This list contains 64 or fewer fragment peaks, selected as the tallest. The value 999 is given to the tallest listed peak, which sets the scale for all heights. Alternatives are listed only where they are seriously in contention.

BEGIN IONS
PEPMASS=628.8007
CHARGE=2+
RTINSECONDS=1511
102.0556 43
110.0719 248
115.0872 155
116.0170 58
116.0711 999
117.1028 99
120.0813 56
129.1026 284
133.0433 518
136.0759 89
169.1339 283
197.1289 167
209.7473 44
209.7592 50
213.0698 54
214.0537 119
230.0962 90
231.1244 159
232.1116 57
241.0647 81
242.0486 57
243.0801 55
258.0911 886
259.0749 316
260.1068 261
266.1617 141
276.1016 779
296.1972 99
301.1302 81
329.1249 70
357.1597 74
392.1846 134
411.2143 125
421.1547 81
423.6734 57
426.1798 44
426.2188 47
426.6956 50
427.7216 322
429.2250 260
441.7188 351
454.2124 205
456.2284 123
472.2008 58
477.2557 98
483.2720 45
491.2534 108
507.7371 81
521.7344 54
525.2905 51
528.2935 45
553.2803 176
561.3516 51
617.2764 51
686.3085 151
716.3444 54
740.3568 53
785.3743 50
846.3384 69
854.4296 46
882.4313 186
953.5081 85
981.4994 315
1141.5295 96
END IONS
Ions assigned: 116.0711 -> y1, 276.1016 -> y2, 266.1617 -> b2, 429.2250 -> b3, 686.3085 -> b5, 392.1846 -> b6 2+, 882.4313 -> b7, 441.7188 -> b7 2+, 981.4994 -> b8, 491.2534 -> b8 2+, 1141.5295 -> b9, 258.0911 -> y2-H2O, 357.1597 -> y3-H2O, 456.2284 -> y4-H2O, 411.2143 -> b3-H2O, 854.4296 -> a7, 953.5081 -> a8, 296.1972 -> int(PVV), 421.1547 -> int(YPC(cam)), 454.2124 -> int(PC(cam)PV), 553.2803 -> int(PC(cam)PVV), 110.0719 -> immonium H, 133.0433 -> immonium C(cam), 136.0759 -> immonium Y
Sequence: KHYPC(cam)PVVC(cam)P
Match probability: 0.99
Other possibilities: none in contention
Explained intensity: 62%

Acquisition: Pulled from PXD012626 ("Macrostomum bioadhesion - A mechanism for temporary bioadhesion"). The sample material stems from Macrostomum lignano. Experimental condition: strain: DV1; material: tail tissue; extract: deglycosylated. Peptides were produced with Lys-N as the protease. Which instrument and fragmentation? Q Exactive and HCD.